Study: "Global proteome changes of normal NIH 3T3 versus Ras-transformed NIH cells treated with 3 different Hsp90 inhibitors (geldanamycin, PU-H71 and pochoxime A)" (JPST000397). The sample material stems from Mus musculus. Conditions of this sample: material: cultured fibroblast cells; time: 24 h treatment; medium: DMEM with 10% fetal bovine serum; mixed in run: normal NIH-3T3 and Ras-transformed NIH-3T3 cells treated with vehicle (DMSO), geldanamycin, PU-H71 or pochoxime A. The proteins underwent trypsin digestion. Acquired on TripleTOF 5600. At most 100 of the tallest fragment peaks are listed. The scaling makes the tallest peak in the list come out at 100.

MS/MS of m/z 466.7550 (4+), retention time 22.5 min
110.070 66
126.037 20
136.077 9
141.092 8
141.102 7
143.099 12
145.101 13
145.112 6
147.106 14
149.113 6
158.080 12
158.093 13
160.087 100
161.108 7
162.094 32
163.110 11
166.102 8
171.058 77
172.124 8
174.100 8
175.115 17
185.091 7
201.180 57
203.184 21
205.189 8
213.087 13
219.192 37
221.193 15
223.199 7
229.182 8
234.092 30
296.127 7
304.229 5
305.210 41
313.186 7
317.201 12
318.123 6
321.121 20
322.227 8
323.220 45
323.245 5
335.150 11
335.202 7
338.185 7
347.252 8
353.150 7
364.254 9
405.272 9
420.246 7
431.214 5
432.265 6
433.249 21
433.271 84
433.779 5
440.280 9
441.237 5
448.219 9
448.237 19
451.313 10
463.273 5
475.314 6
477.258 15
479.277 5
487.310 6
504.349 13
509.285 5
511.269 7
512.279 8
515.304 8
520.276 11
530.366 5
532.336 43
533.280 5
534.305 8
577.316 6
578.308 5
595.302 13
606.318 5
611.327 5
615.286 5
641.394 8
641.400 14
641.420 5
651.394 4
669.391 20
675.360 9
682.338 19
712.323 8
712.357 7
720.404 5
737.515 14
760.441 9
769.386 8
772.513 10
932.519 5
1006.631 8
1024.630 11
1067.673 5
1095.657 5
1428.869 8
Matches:
- [iTRAQ8plex]-K[iTRAQ8plex]ETGASSFLC[Carbamidomethyl]R (good)
PTMs: an iTRAQ 8-plex tag on the N-terminus, an iTRAQ 8-plex tag on K1 and carbamidomethylation on C10 | Elemental formula: C66[13C]14H134N22[15N]2O24S | Monoisotopic mass: 1863.0134 Da | Mass error: -12.0 ppm | Backbone bonds with an ion: 8 of 10 | Residues the ladder does not order: T3-G4, C10-R11
Peak identities:
mz,ion
158.093,y1-17
318.123,y2-17
335.150,y2
431.214,y3-17
433.779,b2(2+)
448.237,y3
595.302,y4
682.338,y5
737.515,b1
932.519,precursor(2+)
1006.631,b4-18
1024.630,b4
1067.673,a5
1095.657,b5